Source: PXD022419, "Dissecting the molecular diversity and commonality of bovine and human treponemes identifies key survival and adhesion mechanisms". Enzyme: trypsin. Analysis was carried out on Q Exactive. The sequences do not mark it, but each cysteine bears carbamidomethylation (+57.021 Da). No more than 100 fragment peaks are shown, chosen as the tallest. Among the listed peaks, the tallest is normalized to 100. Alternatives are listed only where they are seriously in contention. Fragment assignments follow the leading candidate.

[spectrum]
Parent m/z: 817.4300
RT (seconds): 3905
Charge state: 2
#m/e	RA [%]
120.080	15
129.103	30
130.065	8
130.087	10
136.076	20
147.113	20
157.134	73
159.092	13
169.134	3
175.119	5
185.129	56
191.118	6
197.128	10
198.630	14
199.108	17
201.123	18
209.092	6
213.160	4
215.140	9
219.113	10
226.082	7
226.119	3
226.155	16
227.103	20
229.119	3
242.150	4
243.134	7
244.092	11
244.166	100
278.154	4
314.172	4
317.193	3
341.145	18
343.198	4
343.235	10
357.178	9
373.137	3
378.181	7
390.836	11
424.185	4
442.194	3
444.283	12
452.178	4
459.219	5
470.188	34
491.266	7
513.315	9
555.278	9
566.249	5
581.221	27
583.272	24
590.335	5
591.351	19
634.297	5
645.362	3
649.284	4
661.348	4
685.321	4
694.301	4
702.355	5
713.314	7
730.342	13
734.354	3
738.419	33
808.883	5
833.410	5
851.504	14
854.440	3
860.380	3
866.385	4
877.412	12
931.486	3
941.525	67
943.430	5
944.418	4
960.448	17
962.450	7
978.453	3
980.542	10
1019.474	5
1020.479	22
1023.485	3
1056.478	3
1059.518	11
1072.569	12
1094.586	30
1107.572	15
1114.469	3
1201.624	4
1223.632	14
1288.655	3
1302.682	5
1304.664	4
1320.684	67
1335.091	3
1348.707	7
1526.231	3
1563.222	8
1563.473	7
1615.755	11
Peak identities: y2 (244.166), a2 (157.134), y11 (1320.684), b2 (185.129), int. EPEN (470.188), y6 (738.419), y9 (1094.586), y1-H2O (129.103), int. PENEL (583.272), y1 (147.113), y5 (591.351), int. PEN (341.145), y2-H2O (226.155), Imm-F (120.080), y7 (851.504), y10 (1223.632), int. PENELF (730.342), y4 (444.283), y8 (980.542), y1-NH3 (130.087), y3 (343.235), int. NEL (357.178), y11-H2O (1302.682), b3 (314.172), int. ENE (373.137)
Top hit: ALEPENELFFTVPK (confidence 0.99)
Formula: C77H116N16O23
Calculated mass: 1632.8399 Da
Precursor error: +3.4 ppm
Intensity explained: 51%
Cleavages seen: 12 of 13
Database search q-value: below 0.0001
Measured neutral mass: 1632.845 Da
Order not shown by the fragments: A1-L2